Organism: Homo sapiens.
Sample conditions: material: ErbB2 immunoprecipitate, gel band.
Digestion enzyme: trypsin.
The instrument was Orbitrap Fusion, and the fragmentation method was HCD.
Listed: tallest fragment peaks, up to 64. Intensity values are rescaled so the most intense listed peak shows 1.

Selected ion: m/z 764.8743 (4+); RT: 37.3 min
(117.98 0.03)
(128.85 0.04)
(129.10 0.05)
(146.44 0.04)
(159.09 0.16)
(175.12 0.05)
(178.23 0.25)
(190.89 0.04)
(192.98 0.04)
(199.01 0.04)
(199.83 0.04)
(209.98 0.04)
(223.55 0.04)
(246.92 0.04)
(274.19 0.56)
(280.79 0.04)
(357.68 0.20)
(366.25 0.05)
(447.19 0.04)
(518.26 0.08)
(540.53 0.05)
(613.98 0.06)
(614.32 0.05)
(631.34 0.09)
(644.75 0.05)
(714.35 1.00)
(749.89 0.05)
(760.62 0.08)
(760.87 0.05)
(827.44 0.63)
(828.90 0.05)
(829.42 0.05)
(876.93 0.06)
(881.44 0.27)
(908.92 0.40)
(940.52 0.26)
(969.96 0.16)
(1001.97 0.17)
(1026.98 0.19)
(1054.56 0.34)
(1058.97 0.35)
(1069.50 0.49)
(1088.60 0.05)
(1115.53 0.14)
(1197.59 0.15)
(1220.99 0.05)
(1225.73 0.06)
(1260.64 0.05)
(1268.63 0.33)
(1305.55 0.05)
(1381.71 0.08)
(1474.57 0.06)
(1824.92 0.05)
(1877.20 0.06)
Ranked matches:
* GRLGSQDLLNWC[+57.0215]M[+15.9949]QIAKGMSYLEDVR (99%)
Modifications: carbamidomethylation on C12 and oxidation on M13 | Molecular formula: C130H210N38O41S3 | Calculated mass: 3055.4678 Da | Share of listed intensity explained: 80% | Source protein: Receptor tyrosine-protein kinase erbB-2 (ERBB2, P04626)
Matched peaks: y1 175.12, y2 274.19, y4 518.26, y5 631.34, y7 881.44, y9 1069.50, y10 1197.59, y11 1268.63, y12 1381.71, y14++ 828.90, y15++ 908.92, y16++ 1001.97, y17++ 1058.97, y18++ 1115.53, b7 714.35, b7++ 357.68, b8 827.44, b9 940.52, b10 1054.56, y15-CH4SO++ 876.93, y16-CH4SO++ 969.96, y17-CH4SO++ 1026.98, p-NH3++++ 760.62, imm. W 159.09, p-NH3++++ iso1 760.87